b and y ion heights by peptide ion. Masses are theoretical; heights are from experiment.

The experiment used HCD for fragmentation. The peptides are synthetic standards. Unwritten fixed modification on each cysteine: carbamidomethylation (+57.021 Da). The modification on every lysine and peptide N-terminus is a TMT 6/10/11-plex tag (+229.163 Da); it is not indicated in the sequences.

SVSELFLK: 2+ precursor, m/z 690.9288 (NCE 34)
-----
moz=632.345; ab=100.0; ann=b4
moz=745.429; ab=84.0; ann=b5
moz=376.276; ab=83.0; ann=y1
moz=317.202; ab=73.0; ann=b1
moz=892.498; ab=70.0; ann=b6
moz=636.428; ab=52.0; ann=y3
moz=489.360; ab=51.0; ann=y2
moz=416.271; ab=45.0; ann=b2
moz=965.587; ab=41.0; ann=y6
moz=749.512; ab=33.0; ann=y4
moz=1005.582; ab=30.0; ann=b7
moz=503.303; ab=28.0; ann=b3
moz=1064.655; ab=18.0; ann=y7
moz=878.555; ab=14.0; ann=y5
-----

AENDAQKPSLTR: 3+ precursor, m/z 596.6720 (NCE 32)
-----
moz=565.348; ab=100.0; ann=y8^2
moz=659.320; ab=57.1; ann=b4
moz=608.340; ab=42.8; ann=b7^2
moz=175.119; ab=21.4; ann=y1
moz=573.336; ab=21.4; ann=y5
moz=807.449; ab=21.4; ann=b11^2
moz=430.250; ab=7.1; ann=b2
-----

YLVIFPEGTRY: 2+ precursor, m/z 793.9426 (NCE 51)
-----
moz=393.234; ab=100.0; ann=b1
moz=506.318; ab=94.0; ann=b2
moz=605.386; ab=58.0; ann=b3
moz=496.251; ab=13.0; ann=y4
moz=718.470; ab=12.0; ann=b4
moz=338.182; ab=5.0; ann=y2
moz=722.347; ab=3.0; ann=y6
moz=439.230; ab=2.0; ann=y3
moz=182.081; ab=1.0; ann=y1
moz=625.294; ab=1.0; ann=y5
moz=865.539; ab=1.0; ann=b5
moz=982.499; ab=1.0; ann=y8
moz=1194.652; ab=1.0; ann=y10
-----

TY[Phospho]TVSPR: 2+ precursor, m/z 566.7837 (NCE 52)
-----
moz=175.119; ab=100.0; ann=y1
moz=272.172; ab=30.0; ann=y2
moz=331.218; ab=23.0; ann=b1
moz=574.248; ab=20.0; ann=b2
moz=675.295; ab=16.0; ann=b3
moz=359.204; ab=13.0; ann=y3
moz=458.272; ab=7.0; ann=y4
-----